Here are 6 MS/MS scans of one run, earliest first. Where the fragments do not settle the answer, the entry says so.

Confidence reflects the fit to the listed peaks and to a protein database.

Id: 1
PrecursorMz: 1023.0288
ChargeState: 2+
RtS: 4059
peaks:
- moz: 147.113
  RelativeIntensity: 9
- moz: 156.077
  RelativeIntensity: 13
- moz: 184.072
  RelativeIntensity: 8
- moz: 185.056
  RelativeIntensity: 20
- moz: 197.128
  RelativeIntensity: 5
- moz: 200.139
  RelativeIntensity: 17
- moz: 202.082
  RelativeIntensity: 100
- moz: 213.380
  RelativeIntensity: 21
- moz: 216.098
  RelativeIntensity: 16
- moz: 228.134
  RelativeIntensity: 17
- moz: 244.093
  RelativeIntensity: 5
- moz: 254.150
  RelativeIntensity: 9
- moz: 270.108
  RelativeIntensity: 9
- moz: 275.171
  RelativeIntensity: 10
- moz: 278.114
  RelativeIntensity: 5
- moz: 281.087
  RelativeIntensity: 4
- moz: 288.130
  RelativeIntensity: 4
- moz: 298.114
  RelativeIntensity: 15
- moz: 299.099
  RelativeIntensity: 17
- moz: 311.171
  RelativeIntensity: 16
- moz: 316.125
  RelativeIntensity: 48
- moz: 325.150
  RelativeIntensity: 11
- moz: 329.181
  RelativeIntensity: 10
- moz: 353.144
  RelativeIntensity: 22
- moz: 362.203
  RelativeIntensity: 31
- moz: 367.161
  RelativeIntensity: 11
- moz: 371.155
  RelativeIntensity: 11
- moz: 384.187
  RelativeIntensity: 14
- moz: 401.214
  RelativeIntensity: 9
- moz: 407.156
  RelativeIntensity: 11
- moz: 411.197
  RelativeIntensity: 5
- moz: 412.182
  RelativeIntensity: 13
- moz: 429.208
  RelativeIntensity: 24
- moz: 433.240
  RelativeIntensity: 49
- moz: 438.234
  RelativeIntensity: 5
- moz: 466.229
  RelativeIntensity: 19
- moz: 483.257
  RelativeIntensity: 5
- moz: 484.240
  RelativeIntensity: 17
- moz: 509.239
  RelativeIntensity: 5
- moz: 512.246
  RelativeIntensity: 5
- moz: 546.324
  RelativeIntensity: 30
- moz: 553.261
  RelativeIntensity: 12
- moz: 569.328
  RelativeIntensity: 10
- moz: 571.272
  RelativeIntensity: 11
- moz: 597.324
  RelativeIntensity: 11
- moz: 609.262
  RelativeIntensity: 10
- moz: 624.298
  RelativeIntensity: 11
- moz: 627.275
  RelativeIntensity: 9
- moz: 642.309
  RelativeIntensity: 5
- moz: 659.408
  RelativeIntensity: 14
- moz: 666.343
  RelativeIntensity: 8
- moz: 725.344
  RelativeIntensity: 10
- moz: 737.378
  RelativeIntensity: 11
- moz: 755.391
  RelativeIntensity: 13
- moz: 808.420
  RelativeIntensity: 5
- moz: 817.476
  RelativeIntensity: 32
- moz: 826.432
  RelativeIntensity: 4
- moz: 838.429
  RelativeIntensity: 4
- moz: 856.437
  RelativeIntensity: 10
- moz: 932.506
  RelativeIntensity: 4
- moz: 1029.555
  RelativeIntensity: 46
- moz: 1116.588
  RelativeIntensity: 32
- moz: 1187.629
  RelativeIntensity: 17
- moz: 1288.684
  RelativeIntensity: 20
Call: NSNINTLTASPDGTLIASAGK, probability 98%
Molecular formula: C85H145N25O33
Monoisotopic mass: 2044.0437 Da
Explained intensity: 70%
Cleavages seen: 15 of 20
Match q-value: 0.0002
Protein match: Small ribosomal subunit protein RACK1 (ASC1, P38011)
Organism: Saccharomyces cerevisiae
Assigned peaks:
y1 147.113
b2-H2O 184.072
b2-NH3 185.056
int(NI-CO) 200.139
b2 202.082
int(NT) 216.098
int(NI) 228.134
int(PDG) 270.108
y3 275.171
a3 288.130
b3-H2O 298.114
b3-NH3 299.099
int(INT-H2O) 311.171
b3 316.125
int(INT) 329.181
y4 362.203
int(ASPD) 371.155
a4 401.214
b4-H2O 411.197
b4-NH3 412.182
b4 429.208
y5 433.240
int(PDGTL) 484.240
y6 546.324
int(PDGTLI) 597.324
b6-NH3 627.275
y7 659.408
y9 817.476
y10 932.506
y11 1029.555
y12 1116.588
y13 1187.629
y14 1288.684

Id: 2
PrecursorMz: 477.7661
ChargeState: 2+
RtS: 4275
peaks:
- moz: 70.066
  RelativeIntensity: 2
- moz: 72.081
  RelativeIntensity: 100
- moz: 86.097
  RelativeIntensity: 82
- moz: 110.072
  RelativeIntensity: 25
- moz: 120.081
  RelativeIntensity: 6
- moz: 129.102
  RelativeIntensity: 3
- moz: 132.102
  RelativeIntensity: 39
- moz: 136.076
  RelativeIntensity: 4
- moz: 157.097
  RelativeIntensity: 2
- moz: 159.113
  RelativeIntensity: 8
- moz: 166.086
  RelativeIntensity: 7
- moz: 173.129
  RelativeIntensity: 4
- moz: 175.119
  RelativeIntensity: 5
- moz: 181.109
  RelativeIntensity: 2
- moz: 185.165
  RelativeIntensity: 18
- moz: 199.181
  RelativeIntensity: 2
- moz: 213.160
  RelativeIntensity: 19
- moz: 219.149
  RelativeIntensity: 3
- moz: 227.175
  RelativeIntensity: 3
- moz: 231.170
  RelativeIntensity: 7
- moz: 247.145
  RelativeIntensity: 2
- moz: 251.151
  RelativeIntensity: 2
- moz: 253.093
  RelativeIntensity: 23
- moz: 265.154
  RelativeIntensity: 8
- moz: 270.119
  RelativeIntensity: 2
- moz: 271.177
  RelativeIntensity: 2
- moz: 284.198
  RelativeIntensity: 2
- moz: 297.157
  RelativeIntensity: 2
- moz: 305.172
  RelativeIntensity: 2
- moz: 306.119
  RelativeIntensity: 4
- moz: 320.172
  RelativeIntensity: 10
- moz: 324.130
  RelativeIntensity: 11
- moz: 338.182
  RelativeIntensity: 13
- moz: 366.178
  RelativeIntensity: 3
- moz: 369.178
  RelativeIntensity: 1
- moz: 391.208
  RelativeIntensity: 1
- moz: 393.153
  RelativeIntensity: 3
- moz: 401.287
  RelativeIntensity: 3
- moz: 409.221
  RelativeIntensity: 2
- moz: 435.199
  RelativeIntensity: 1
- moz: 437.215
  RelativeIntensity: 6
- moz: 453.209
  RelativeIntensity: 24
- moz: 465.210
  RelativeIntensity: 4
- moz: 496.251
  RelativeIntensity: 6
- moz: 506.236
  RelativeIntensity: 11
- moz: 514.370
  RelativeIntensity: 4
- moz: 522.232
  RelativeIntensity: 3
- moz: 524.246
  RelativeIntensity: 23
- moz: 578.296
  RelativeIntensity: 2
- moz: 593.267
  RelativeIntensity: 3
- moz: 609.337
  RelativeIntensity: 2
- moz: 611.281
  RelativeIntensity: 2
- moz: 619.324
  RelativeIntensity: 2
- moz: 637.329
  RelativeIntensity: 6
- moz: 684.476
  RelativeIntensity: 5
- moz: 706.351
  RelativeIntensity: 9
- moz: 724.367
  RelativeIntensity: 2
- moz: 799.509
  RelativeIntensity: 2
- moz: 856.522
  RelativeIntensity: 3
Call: SLHDALSVL, probability 99%
Molecular formula: C42H71N11O14
Monoisotopic mass: 953.5182 Da
Explained intensity: 78%
Cleavages seen: 6 of 8
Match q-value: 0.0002
Protein match: T-complex protein 1 subunit beta (CCT2, P39076)
Organism: Saccharomyces cerevisiae
Assigned peaks:
immonium V 72.081
immonium L/I 86.097
immonium H 110.072
y1 132.102
a2 173.129
y2-H2O 213.160
y2 231.170
int(LH) 251.151
int(HD) 253.093
b3-H2O 320.172
int(HDA) 324.130
b3 338.182
int(LHD) 366.178
b4-H2O 435.199
int(LHDA) 437.215
b4 453.209
a5 496.251
b5-H2O 506.236
b5 524.246
a6 609.337
b6-H2O 619.324
b6 637.329
b7-H2O 706.351
b7 724.367

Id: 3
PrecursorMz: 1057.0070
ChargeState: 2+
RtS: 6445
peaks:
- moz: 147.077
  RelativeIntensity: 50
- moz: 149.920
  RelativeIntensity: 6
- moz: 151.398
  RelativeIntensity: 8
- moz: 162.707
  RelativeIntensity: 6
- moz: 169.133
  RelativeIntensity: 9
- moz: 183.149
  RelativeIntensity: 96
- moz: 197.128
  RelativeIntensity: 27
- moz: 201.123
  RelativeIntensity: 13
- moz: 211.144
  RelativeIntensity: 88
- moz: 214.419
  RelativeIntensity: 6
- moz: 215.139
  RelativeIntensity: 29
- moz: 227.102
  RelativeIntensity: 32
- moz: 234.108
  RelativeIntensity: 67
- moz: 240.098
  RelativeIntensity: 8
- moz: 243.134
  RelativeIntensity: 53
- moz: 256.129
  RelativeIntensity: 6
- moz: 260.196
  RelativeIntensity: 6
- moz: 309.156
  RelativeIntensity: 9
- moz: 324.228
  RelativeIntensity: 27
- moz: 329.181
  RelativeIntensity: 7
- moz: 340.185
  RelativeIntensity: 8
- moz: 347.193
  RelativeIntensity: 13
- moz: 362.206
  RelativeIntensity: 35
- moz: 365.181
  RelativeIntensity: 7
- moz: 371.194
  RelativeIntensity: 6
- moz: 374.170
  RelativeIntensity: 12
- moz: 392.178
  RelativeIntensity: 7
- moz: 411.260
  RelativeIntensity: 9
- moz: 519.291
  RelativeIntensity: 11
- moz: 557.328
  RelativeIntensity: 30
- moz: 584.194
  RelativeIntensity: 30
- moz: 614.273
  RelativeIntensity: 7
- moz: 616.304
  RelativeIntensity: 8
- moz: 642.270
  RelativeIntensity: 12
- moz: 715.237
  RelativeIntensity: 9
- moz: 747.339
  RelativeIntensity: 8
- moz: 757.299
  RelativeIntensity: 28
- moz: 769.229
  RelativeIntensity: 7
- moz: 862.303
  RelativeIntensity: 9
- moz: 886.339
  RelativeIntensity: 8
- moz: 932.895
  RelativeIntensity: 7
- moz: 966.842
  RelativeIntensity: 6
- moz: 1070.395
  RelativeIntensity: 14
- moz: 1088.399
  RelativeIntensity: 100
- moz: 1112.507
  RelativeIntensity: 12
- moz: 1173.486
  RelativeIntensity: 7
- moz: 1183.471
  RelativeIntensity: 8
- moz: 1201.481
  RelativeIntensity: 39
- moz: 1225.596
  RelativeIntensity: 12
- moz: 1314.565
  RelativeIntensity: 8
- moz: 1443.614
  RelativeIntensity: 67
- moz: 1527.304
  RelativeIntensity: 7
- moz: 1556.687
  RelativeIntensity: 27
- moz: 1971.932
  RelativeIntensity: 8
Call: LEIPEFMHDESDIPILSQ, probability 90%
Molecular formula: C94H145N21O32S
Monoisotopic mass: 2112.0085 Da
Explained intensity: 40%
Cleavages seen: 7 of 17
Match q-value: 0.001
Protein match: Hsp90 co-chaperone HCH1 (HCH1, P53834)
Organism: Saccharomyces cerevisiae
Assigned peaks:
y1 147.077
a2 215.139
y2 234.108
b2 243.134
int(IPI) 324.228
y3-H2O 329.181
int(EIP) 340.185
y3 347.193
int(PEF) 374.170
int(PILS) 411.260
y5 557.328
int(PEFMH) 642.270
int(PEFMHD) 757.299
b9 1112.507
b12 1443.614
b13 1556.687

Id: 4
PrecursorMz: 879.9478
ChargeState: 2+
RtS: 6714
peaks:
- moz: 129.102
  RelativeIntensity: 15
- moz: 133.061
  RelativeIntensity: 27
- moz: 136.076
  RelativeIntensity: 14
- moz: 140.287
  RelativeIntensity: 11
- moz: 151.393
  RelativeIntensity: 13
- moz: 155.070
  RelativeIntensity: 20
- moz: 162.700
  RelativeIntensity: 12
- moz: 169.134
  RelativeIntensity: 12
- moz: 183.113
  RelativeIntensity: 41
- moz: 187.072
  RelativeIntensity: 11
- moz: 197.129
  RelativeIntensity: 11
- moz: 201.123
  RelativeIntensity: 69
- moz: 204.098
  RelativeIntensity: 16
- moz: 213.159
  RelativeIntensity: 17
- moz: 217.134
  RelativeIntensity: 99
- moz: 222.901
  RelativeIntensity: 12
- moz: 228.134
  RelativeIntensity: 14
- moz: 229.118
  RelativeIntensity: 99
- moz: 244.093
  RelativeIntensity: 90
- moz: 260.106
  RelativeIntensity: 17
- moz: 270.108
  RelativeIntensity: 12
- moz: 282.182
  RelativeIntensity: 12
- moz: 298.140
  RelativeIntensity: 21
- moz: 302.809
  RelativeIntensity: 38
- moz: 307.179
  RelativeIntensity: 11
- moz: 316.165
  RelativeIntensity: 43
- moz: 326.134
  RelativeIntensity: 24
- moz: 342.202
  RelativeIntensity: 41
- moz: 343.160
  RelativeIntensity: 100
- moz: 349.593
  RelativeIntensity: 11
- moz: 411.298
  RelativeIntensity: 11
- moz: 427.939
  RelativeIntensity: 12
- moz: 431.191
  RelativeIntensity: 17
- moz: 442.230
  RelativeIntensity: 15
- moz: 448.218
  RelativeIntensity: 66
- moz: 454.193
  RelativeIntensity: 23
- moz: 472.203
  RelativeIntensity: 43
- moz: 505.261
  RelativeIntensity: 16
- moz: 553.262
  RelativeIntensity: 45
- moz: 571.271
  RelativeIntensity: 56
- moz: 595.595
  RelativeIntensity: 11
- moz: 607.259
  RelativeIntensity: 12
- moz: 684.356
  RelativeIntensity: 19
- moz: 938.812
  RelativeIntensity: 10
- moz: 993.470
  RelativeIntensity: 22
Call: EVDQVIVVTVDNPFAN, probability 90%
Molecular formula: C78H123N19O27
Monoisotopic mass: 1757.8836 Da
Explained intensity: 52%
Cleavages seen: 7 of 15
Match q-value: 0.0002
Protein match: Peroxiredoxin AHP1 (AHP1, P38013)
Organism: Saccharomyces cerevisiae
Assigned peaks:
y1 133.061
y2-NH3 187.072
a2 201.123
y2 204.098
b2 229.118
int(PFA) 316.165
b3-H2O 326.134
int(VDQ) 343.160
int(VIVV) 411.298
y4-NH3 431.191
int(VDQV) 442.230
y4 448.218
b4-H2O 454.193
b4 472.203
b5-H2O 553.262
b5 571.271
b6 684.356

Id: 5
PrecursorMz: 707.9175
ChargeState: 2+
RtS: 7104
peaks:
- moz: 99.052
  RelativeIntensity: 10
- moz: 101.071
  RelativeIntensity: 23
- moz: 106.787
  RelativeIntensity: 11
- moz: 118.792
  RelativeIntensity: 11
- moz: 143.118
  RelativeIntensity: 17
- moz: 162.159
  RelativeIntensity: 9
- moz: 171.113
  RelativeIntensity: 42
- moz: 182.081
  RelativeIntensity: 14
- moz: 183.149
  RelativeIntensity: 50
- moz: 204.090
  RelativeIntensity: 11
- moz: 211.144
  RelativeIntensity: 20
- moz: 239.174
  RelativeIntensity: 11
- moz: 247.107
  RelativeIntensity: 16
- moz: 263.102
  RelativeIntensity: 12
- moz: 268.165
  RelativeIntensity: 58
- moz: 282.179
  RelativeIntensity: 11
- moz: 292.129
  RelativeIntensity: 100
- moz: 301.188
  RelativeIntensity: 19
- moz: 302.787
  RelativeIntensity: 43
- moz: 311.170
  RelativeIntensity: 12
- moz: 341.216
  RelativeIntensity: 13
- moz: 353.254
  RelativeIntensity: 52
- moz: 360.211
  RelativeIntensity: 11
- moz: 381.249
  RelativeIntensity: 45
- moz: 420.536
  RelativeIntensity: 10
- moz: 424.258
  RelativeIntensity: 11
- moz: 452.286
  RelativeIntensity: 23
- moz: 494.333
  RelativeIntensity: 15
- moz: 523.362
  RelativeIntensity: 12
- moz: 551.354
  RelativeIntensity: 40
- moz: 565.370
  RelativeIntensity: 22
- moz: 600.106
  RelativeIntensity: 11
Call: VALPIGIIASGIQY, probability 75%
Assigned peaks:
immonium Q 101.071
a2 143.118
b2 171.113
y1 182.081
int(PIG) 268.165
int(ALP) 282.179
y2-H2O 292.129
a4 353.254
b4 381.249
b5 494.333
a6 523.362
b6 551.354
int(PIGIIA) 565.370

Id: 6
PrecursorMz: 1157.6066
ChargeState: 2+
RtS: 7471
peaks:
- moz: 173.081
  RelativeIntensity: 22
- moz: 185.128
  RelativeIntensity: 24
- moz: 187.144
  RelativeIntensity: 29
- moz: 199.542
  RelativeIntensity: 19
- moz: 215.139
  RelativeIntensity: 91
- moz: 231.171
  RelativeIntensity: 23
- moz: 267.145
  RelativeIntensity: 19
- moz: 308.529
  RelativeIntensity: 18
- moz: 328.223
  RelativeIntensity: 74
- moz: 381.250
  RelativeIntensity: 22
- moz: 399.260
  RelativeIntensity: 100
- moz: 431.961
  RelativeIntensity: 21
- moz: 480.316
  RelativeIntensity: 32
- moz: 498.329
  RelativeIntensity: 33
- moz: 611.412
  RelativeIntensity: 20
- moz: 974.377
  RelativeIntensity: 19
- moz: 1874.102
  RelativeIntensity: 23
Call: TLLAVIGETIDEDDSQINGVVL, probability 90%
Molecular formula: C100H168N24O38
Monoisotopic mass: 2313.1951 Da
Explained intensity: 76%
Cleavages seen: 6 of 21
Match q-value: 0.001
Protein match: Eukaryotic translation initiation factor 4E (CDC33, P07260)
Organism: Saccharomyces cerevisiae
Assigned peaks:
int(LA) 185.128
a2 187.144
b2 215.139
y2 231.171
b3 328.223
b4-H2O 381.250
b4 399.260
b5-H2O 480.316
b5 498.329
b6 611.412

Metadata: Material from Saccharomyces cerevisiae was analysed. Experimental condition: medium: YPD. The protein sample was treated with trypsin for digestion. Which instrument? Q Exactive HF.